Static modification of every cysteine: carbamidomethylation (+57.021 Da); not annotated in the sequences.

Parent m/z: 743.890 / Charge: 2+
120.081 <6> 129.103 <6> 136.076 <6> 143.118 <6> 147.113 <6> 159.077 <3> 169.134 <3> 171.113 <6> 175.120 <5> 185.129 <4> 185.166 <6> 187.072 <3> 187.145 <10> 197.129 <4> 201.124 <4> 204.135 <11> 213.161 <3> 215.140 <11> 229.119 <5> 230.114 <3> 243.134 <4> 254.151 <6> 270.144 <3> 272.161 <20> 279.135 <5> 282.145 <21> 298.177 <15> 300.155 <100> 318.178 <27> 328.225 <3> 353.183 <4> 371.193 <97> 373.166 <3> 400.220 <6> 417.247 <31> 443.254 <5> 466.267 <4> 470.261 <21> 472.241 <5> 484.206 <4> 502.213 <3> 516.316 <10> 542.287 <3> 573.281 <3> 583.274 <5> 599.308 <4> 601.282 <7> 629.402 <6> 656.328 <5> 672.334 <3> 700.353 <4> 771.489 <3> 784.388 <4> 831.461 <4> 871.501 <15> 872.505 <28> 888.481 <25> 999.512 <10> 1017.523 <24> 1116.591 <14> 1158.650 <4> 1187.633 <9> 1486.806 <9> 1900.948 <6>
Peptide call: [+27.9949]-GTIAVEGSDLVVNGK (confidence 0.85)
Chemical formula: C63H107N17O24 | Calculated monoisotopic mass: 1485.7675 Da | Explained intensity: 75% | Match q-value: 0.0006 | Source protein: Glyceraldehyde-3-phosphate dehydrogenase (GPD, Q8WZN0) | Protein's organism: Sordaria macrospora | Neutral mass: 1485.765 Da | Order not shown by the fragments: G1-T2, S8-D9
Annotated peaks: b3+ (300.155); b4+ (371.193); y4+ (417.247); y3+ (318.178); y9+ (888.481); y10+ (1017.523); b3-H2O+ (282.145); b5+ (470.261); a3+ (272.161); y11+ (1116.591); int TI (215.140); y2+ (204.135); int TI-CO (187.145); y5+ (516.316); y10-H2O+ (999.512); y12+ (1187.633); y6+ (629.402); int AV-CO (143.118); int LV-CO (185.166); y1-H2O+ (129.103); int AV (171.113); y1+ (147.113); y4-NH3+ (400.220); int VE (229.119); b7+ (656.328); b6+ (599.308); int VE-CO (201.124); b4-H2O+ (353.183); int TI-H2O (197.129); y8+ (831.461); int IA (185.129); b2+ (187.072); int LV (213.161); a2+ (159.077)

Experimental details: Sampled organism(s): Sordaria macrospora. Conditions of this sample: material: mycelium; medium: Sordaria Westergaard's medium with 50 nM biotin and 40 mg/L arginine; time: 4 days growth; treatment: biotin boost 10 µM, 30 min; extract: biotin affinity purification (Strep-Tactin). enzyme=trypsin. Mass spectrometer used: Q Exactive HF. Processing: isotope clusters collapsed and converted to charge 1; other peaks left as measured.